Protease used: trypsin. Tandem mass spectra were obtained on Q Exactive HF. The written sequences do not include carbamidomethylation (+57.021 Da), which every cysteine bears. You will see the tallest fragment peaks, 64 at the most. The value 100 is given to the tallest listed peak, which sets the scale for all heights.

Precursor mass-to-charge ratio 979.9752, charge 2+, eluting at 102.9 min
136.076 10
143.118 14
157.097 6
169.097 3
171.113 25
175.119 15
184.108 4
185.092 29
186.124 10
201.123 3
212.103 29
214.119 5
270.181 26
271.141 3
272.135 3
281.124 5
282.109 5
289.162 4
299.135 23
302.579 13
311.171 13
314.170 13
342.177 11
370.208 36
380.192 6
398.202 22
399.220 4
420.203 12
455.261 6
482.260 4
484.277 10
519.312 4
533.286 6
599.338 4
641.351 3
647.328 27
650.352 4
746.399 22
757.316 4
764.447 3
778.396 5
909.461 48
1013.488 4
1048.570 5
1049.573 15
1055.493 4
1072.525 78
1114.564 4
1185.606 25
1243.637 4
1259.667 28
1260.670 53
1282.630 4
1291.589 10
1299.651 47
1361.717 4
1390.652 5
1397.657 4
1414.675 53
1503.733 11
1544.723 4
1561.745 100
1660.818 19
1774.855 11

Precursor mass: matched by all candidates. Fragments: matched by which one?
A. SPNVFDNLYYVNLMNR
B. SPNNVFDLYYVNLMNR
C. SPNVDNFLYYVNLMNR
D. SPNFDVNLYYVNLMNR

Answer: A (SPNVFDNLYYVNLMNR). The matched b and y ions number 17 for A, 13 for B, 15 for C and 14 for D.

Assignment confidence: confident, 99%
Assigned peaks:
- imm(Y), 136.076
- a2, 157.097
- y1, 175.119
- int. PN-CO, 184.108
- b2, 185.092
- int. NV-CO, 186.124
- int. PN, 212.103
- int. NV, 214.119
- a3, 271.141
- y2-NH3, 272.135
- b3-H2O, 281.124
- b3-NH3, 282.109
- y2, 289.162
- b3, 299.135
- int. PNV, 311.171
- a4, 370.208
- b4-H2O, 380.192
- b4, 398.202
- y3, 420.203
- y4, 533.286
- y5, 647.328
- y6, 746.399
- b7-NH3, 757.316
- y7, 909.461
- y8-NH3, 1055.493
- y8, 1072.525
- y9, 1185.606
- y10-NH3, 1282.630
- y10, 1299.651
- y11-NH3, 1397.657
- y11, 1414.675
- y12-NH3, 1544.723
- y12, 1561.745
- y13, 1660.818
- y14, 1774.855
Probably co-isolated: AVVVDLTPNPTSLMTSALK [z=2] - b2 171.113, b3 270.181, b5 484.277, y5 519.312, y6 650.352, y10 1048.570, y12 1259.667